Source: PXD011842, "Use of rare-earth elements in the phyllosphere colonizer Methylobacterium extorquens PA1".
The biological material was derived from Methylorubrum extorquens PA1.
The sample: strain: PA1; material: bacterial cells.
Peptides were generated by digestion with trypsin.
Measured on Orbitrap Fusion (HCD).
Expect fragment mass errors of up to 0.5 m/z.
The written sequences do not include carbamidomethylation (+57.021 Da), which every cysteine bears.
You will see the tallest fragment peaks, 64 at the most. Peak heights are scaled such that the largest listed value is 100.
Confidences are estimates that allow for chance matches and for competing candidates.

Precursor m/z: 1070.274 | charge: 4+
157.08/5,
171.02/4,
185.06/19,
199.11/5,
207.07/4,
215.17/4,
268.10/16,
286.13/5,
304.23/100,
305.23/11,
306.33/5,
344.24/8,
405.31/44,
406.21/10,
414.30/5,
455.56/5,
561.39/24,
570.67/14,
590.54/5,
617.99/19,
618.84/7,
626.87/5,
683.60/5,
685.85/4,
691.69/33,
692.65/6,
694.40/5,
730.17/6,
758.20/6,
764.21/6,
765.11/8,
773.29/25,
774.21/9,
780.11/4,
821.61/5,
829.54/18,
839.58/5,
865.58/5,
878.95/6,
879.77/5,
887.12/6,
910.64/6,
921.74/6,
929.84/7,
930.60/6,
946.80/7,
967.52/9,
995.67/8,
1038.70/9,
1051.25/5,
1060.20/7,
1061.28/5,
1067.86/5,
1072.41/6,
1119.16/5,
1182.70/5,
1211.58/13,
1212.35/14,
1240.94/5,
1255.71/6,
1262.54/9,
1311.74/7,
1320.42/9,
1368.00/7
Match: IGDHTTNVAETIEYLVTGETPTAERPKNDASNYATITPST
Match probability: 90%
Modified residues: none
Matched intensity: 56%
Bond coverage: 14 of 39
From protein: Phosphate-specific transport system accessory protein PhoU (Mchl_5184, B7KVL1)
Protein positions: 198-237
Neutral mass: 4277.067 Da
Residues whose order the peaks leave open: I1-G2, D3-E10, V16-T17, E19-T20, P21-S31, N32-I36, S39-T40
Ions assigned:
| m/z | ion |
|---|---|
| 304.23 | y3 |
| 405.31 | y4 |
| 691.69 | b13^2 |
| 773.29 | b14^2 |
| 561.39 | b11-18^2 |
| 617.99 | b12-18^2 |
| 829.54 | b15^2 |
| 268.10 | b3-18 |
| 570.67 | b11^2 |
| 1211.58 | y23^2 |
| 406.21 | y4 isotope |
| 1038.70 | b10 |
| 967.52 | y9 |
| 1368.00 | y26^2 |
| 1067.86 | y20^2 |
| 626.87 | b12^2 |
| 1182.70 | y22^2 |
| 207.07 | y2 |
| 171.02 | b2 |